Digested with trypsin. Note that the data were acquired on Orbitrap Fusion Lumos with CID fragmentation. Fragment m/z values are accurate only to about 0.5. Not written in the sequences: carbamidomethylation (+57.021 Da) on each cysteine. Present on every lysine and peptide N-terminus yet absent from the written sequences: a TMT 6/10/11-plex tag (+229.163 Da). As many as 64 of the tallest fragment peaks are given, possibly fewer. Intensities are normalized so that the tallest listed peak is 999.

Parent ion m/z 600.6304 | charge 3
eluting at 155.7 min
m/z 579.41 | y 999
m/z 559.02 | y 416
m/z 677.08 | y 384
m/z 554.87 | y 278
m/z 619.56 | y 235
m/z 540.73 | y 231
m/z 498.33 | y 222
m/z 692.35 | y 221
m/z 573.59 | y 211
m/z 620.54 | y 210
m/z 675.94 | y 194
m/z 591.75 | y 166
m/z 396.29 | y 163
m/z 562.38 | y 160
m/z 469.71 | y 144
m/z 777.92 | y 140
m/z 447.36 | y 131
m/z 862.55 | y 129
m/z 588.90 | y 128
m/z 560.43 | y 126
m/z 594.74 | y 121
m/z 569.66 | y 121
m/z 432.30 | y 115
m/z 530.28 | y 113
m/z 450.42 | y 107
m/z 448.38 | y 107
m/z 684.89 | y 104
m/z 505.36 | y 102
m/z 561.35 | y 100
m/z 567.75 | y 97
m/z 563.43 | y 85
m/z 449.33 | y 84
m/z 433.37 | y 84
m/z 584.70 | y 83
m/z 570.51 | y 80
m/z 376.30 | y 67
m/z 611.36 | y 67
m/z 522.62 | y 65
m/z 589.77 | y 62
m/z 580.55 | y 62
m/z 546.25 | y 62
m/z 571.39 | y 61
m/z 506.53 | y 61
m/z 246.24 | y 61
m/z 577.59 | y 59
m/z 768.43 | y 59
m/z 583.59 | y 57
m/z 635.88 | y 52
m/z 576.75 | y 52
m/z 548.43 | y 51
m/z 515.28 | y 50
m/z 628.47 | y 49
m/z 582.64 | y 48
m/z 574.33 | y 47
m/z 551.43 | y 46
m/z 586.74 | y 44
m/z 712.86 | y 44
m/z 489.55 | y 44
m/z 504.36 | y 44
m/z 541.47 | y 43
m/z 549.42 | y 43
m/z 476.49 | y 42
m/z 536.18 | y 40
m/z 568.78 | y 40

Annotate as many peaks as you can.
y2 at 246.24 | y4 at 432.30 | y5 at 579.41 | y6 at 692.35 | y8 at 862.55 | y9 2+ at 505.36 | y10 2+ at 562.38 | y11 2+ at 635.88 | b2 at 530.28 | b4 2+ at 396.29 | b5 2+ at 469.71 | b6 2+ at 498.33 | b7 2+ at 554.87 | b8 2+ at 611.36 | b9 2+ at 684.89 | b11 2+ at 777.92 | b9-H2O 2+ at 675.94 | p-H2O 3+ at 594.74 | y5 M+1 at 580.55

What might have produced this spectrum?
{"YHFNM(+15.99)GLLM(+15.99)GEAR": "99%"}

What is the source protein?
Glutamine--tRNA ligase (QARS1, P47897), residues 142 to 154.

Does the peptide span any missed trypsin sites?
None.

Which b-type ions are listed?
b2, b4, b5, b6, b7, b8, b9 and b11.

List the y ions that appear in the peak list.
y2, y4, y5, y6, y8, y9, y10 and y11.